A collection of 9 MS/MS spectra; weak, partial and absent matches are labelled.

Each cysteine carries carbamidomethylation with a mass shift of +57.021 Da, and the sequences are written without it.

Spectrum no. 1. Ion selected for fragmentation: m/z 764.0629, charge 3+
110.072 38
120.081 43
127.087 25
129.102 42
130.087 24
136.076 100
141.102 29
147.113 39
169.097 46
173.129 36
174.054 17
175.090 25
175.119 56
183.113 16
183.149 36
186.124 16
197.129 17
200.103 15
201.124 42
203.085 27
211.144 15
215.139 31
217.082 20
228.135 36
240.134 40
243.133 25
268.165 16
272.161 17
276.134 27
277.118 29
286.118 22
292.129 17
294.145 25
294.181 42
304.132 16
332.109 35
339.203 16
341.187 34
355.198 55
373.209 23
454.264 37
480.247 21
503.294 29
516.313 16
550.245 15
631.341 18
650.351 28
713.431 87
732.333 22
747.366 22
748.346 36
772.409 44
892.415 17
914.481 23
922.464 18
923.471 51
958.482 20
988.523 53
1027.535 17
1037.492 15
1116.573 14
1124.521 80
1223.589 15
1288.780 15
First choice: QGFPHPTPIQAQGW[Dioxidation]PIALSGR
Estimated probability: 40%
Peak identities:
immonium H: 110.072
immonium F: 120.081
y(1): 175.119
internal ALS: 272.161
internal PIQ: 339.203
y(5): 503.294
b(5)-NH3: 550.245
y(7): 713.431
b(7)-NH3: 748.346
y(8)-NH3: 914.481
b(9)-NH3: 958.482
y(9): 988.523
y(10): 1116.573

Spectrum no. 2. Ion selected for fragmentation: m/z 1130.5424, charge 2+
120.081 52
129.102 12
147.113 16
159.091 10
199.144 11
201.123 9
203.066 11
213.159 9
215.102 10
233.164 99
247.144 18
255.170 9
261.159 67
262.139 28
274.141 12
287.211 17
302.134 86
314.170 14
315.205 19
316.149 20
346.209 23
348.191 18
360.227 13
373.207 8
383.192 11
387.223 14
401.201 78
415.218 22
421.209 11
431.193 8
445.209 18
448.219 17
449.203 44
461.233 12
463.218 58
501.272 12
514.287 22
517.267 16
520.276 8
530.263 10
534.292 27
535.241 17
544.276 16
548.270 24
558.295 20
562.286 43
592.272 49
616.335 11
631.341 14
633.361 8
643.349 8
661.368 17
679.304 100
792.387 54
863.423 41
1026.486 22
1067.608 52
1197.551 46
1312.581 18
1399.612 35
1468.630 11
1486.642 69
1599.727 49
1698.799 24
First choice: FISDVVLSSDGNYALSGSWDK
Estimated probability: 99%
PTMs: none | Monoisotopic mass: 2259.0695 Da | Error: +0.3 ppm | Order not shown by the fragments: F1-I2, G11-N12, G17-S18
Peak identities:
immonium F: 120.081
y(1)-H2O: 129.102
y(1): 147.113
immonium W: 159.091
internal VV: 199.144
internal IS: 201.123
internal SD: 203.066
internal VL: 213.159
internal DV: 215.102
a(2): 233.164
b(2): 261.159
y(2): 262.139
internal SDV: 302.134
internal DVV: 314.170
internal ISD: 316.149
b(3): 348.191
internal VLSS: 387.223
internal SDVV: 401.201
internal ISDV: 415.218
y(3)-NH3: 431.193
b(4)-H2O: 445.209
y(3): 448.219
b(4): 463.218
a(5): 534.292
b(5)-H2O: 544.276
b(5): 562.286
y(5): 592.272
b(6)-H2O: 643.349
y(6): 679.304
y(7): 792.387
y(8): 863.423
y(9): 1026.486
y(11): 1197.551
y(12): 1312.581
y(13): 1399.612
y(14)-H2O: 1468.630
y(14): 1486.642
y(15): 1599.727
y(16): 1698.799

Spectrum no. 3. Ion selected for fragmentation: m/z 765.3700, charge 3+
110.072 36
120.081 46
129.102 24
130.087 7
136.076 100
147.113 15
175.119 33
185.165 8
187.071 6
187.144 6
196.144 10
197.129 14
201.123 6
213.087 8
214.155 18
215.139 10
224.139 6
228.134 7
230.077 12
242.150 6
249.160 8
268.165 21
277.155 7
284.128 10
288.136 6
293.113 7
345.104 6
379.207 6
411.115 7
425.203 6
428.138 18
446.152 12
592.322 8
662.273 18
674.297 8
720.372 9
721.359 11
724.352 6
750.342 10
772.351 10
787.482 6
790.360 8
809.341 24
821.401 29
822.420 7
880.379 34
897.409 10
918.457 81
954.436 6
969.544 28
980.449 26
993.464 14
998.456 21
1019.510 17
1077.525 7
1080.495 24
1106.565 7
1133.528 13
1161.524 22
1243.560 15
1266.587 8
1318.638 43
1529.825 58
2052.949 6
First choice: VSRDEYFTYLTPPGELYDK selected as M+1
Estimated probability: 99%
PTMs: none | Monoisotopic mass: 2292.0950 Da | Order not shown by the fragments: V1-Y6, G14-L16, Y17-D18
Peak identities:
immonium F: 120.081
y(1)-H2O: 129.102
y(1)-NH3: 130.087
immonium Y: 136.076
y(1): 147.113
y(3): 425.203
y(6): 724.352
b(6): 750.342
y(7): 821.401
b(7)-NH3: 880.379
b(7): 897.409
y(8): 918.457
b(8)-H2O: 980.449
b(8): 998.456
y(9): 1019.510
a(9): 1133.528
b(9): 1161.524

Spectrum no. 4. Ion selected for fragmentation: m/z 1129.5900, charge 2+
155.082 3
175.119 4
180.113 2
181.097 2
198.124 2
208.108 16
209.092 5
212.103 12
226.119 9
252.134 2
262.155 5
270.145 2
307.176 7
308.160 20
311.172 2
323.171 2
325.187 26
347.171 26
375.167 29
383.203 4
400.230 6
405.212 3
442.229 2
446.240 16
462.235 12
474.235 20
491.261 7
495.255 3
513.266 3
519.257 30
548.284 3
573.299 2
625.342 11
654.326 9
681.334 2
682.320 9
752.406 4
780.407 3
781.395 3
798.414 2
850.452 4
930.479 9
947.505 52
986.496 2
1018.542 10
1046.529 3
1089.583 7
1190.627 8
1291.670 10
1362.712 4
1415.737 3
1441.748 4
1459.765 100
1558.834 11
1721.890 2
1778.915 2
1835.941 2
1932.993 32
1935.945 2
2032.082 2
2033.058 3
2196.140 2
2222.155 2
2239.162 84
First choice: QPVPGGYVPATTAAPPQPQPQR selected as M+1
Estimated probability: 99%
PTMs: none | Monoisotopic mass: 2256.1651 Da | Order not shown by the fragments: Q1-P2, P16-Q17, P18-Q19, P20-Q21
Peak identities:
internal PG: 155.082
y(1): 175.119
a(2): 198.124
b(2)-H2O: 208.108
b(2)-NH3: 209.092
internal PGG: 212.103
b(2): 226.119
internal PAT-H2O: 252.134
internal PAT: 270.145
b(3)-H2O: 307.176
b(3)-NH3: 308.160
internal VPGG: 311.172
internal PPQ: 323.171
b(3): 325.187
internal PGGY: 375.167
y(3)-NH3: 383.203
y(3): 400.230
b(4)-NH3: 405.212
internal PATTA: 442.229
b(5)-NH3: 462.235
internal PGGYV: 474.235
internal PATTAA: 513.266
b(6)-NH3: 519.257
internal PPQPQ: 548.284
y(5): 625.342
b(7)-H2O: 681.334
b(7)-NH3: 682.320
b(8)-H2O: 780.407
b(8)-NH3: 781.395
b(8): 798.414
y(7): 850.452
y(8)-NH3: 930.479
y(8): 947.505
y(9): 1018.542
y(10): 1089.583
y(11): 1190.627
y(12): 1291.670
y(13): 1362.712
y(14)-H2O: 1441.748
y(14): 1459.765
y(15): 1558.834
y(16): 1721.890
y(17): 1778.915
y(18): 1835.941
y(19): 1932.993

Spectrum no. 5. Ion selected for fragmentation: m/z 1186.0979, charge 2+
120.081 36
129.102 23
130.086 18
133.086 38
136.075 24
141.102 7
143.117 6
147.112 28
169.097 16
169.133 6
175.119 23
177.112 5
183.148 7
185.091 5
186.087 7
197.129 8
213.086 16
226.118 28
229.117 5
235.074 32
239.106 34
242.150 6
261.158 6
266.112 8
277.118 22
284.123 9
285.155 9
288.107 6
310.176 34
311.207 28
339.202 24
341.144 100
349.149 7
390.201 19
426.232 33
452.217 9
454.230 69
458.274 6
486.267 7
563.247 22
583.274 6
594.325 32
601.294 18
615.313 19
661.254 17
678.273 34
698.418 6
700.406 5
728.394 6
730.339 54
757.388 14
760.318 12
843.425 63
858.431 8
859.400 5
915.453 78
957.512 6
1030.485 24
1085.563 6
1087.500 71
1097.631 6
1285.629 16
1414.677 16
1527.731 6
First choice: DPAGIFELIEVVGN[Deamidated]GTYGQVYK selected as M+1
Estimated probability: 90%
PTMs: deamidation on N14 | Monoisotopic mass: 2369.1791 Da | Order not shown by the fragments: D1-P2, G18-V20
Peak identities:
immonium F: 120.081
y(1)-H2O: 129.102
y(1)-NH3: 130.086
immonium Y: 136.075
internal PA-CO: 141.102
y(1): 147.112
internal PA: 169.097
a(2): 185.091
internal GQ: 186.087
b(2): 213.086
internal PAG: 226.118
internal EV: 229.117
internal AGI: 242.150
internal IF: 261.158
b(3)-H2O: 266.112
internal FE: 277.118
b(3): 284.123
internal GQV: 285.155
y(2): 310.176
internal PAGI: 339.202
b(4): 341.144
internal YGQ: 349.149
internal IFE: 390.201
a(5): 426.232
b(5): 454.230
internal PAGIF: 486.267
y(5): 594.325
b(6): 601.294
internal PAGIFE: 615.313
b(7): 730.339
y(6): 757.388
b(8): 843.425
y(7): 858.431
y(8): 915.453
y(9): 1030.485
b(10): 1085.563
y(10): 1087.500
y(12): 1285.629
y(13): 1414.677

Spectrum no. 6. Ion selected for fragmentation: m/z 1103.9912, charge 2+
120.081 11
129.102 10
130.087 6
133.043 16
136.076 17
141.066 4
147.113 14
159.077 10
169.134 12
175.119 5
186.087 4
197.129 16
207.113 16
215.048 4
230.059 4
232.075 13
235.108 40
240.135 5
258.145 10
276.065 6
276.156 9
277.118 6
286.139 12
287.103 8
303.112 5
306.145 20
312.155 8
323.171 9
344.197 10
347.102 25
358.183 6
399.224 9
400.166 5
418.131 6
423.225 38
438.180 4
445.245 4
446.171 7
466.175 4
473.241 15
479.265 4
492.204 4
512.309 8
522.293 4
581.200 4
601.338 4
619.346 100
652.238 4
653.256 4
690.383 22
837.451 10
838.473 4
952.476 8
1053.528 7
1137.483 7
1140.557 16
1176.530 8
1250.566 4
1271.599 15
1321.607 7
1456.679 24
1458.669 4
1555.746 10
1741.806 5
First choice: YAACN[Deamidated]AVGQMSTDFAPVFEK
Estimated probability: 99%
PTMs: deamidation on N5 | Monoisotopic mass: 2205.9711 Da | Error: -1.5 ppm | Order not shown by the fragments: Y1-A2, G8-Q9
Peak identities:
immonium F: 120.081
y(1)-H2O: 129.102
y(1)-NH3: 130.087
immonium C(cam): 133.043
immonium Y: 136.076
y(1): 147.113
internal PV-CO: 169.134
internal GQ: 186.087
internal PV: 197.129
a(2): 207.113
internal AC: 232.075
b(2): 235.108
y(2)-H2O: 258.145
internal CN[Deamidated]: 276.065
y(2): 276.156
internal FE: 277.118
internal N[Deamidated]AV: 286.139
internal AAC: 303.112
b(3): 306.145
internal PVF: 344.197
internal ACN[Deamidated]: 347.102
y(3): 423.225
a(4): 438.180
internal CN[Deamidated]AV: 446.171
b(4): 466.175
internal PVFE: 473.241
y(4): 522.293
b(5): 581.200
y(5)-H2O: 601.338
y(5): 619.346
b(6): 652.238
y(6): 690.383
y(7): 837.451
y(8): 952.476
y(9): 1053.528
y(10): 1140.557
y(11): 1271.599
y(13): 1456.679
y(14): 1555.746
y(16): 1741.806

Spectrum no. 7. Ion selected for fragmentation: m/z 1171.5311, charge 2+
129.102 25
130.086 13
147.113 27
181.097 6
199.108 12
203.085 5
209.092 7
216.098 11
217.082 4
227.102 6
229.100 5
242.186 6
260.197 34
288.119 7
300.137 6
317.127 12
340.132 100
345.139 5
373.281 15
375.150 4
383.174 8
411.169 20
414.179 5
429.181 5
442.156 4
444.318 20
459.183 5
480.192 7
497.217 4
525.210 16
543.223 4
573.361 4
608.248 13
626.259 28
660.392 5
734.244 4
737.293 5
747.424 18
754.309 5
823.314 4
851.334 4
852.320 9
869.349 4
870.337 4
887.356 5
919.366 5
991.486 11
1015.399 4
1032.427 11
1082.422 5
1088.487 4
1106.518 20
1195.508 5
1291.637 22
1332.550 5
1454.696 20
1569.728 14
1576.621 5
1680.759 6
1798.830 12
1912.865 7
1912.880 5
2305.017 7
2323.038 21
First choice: EPMANTQDYGKDEDSSEALLK selected as M+1
Estimated probability: 99%
PTMs: none | Monoisotopic mass: 2340.0427 Da | Order not shown by the fragments: E1-P2, M3-A4, T6-Q7, G10-K11, E13-D14
Peak identities:
y(1)-H2O: 129.102
y(1)-NH3: 130.086
y(1): 147.113
a(2): 199.108
internal MA: 203.085
b(2)-H2O: 209.092
internal NT: 216.098
internal SE: 217.082
b(2): 227.102
internal PM: 229.100
y(2)-H2O: 242.186
y(2): 260.197
internal SEA: 288.119
internal PMA: 300.137
internal MAN: 317.127
b(3)-H2O: 340.132
internal TQD: 345.139
y(3): 373.281
internal SSEA: 375.150
b(4)-H2O: 411.169
internal PMAN: 414.179
b(4): 429.181
y(4): 444.318
internal NTQD: 459.183
b(5)-H2O: 525.210
b(5): 543.223
y(5): 573.361
b(6)-H2O: 626.259
y(6): 660.392
y(7): 747.424
b(8)-H2O: 869.349
b(8)-NH3: 870.337
b(8): 887.356
y(9): 991.486
y(10): 1106.518
y(12): 1291.637
b(12)-H2O: 1332.550
y(13): 1454.696
y(14): 1569.728
b(14)-H2O: 1576.621
y(15)-NH3: 1680.759
y(16): 1798.830
y(17): 1912.880

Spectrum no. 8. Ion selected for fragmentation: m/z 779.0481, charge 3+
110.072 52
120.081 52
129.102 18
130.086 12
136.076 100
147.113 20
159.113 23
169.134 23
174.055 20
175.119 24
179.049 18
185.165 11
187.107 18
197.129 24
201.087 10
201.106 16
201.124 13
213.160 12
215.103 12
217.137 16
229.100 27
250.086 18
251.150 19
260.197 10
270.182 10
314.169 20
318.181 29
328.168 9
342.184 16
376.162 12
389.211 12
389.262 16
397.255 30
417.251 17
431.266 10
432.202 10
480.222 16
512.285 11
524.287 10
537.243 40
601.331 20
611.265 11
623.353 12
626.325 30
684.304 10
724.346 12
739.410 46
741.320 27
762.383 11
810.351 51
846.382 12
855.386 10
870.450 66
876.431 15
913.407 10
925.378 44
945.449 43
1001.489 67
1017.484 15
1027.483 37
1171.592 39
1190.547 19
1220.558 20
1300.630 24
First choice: VPMITGYNSAEGLMMLNDHLK selected as M+1
Estimated probability: 99%
PTMs: none | Monoisotopic mass: 2333.1218 Da | Order not shown by the fragments: V1-P2, I4-Y7, S9-A10
Peak identities:
immonium H: 110.072
y(1)-H2O: 129.102
y(1)-NH3: 130.086
immonium Y: 136.076
y(1): 147.113
a(2): 169.134
b(2): 197.129
internal AE: 201.087
internal PM-CO: 201.106
internal PM: 229.100
internal HL: 251.150
y(2): 260.197
b(3): 328.168
internal PMI: 342.184
y(3): 397.255
internal LNDH: 480.222
y(4): 512.285
b(5)-H2O: 524.287
y(5): 626.325
y(6): 739.410
b(7): 762.383
y(7): 870.450
b(8): 876.431
b(9)-H2O: 945.449
y(8): 1001.489
y(10): 1171.592
b(12): 1220.558
y(11): 1300.630

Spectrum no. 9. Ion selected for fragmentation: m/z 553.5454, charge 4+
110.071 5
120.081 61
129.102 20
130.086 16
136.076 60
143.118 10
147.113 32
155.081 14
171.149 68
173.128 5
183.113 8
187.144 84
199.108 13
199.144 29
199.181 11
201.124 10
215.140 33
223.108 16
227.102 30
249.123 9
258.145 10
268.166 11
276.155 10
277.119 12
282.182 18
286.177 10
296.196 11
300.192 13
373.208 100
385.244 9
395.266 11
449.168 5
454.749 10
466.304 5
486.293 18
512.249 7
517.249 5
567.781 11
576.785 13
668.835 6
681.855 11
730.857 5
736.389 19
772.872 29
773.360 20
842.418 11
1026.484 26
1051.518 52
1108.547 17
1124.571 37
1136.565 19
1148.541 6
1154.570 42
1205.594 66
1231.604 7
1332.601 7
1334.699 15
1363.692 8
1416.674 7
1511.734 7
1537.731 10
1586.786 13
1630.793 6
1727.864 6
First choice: VVTIAPGLFDTPLLSYLPEK plus a calcium ion in place of two protons (+37.947 Da), site not determined
Estimated probability: 90%
Peak identities:
immonium F: 120.081
y(1)-H2O: 129.102
y(1)-NH3: 130.086
immonium Y: 136.076
y(1): 147.113
internal PG: 155.081
a(2): 171.149
internal VT-CO: 173.128
internal VT-H2O: 183.113
internal TI-CO: 187.144
internal TP: 199.108
b(2): 199.144
internal VT: 201.124
internal TI: 215.140
internal PE: 227.102
y(2)-H2O: 258.145
internal PGL: 268.166
y(2): 276.155
b(3)-H2O: 282.182
internal TIA: 286.177
b(3): 300.192
y(3): 373.208
internal VTIA: 385.244
b(4)-H2O: 395.266
b(5)-H2O: 466.304
y(4): 486.293
y(12) 2+: 730.857
y(6): 736.389
b(10): 1051.518
b(12)-H2O: 1231.604
y(14): 1630.793
y(15): 1727.864

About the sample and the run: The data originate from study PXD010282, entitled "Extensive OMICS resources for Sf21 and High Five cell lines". Organisms in this study: Spodoptera frugiperda and Trichoplusia ni. Protease for the digest: trypsin. The peak lists were processed by MaxQuant, which moves fragments of known charge to their 1+ m/z.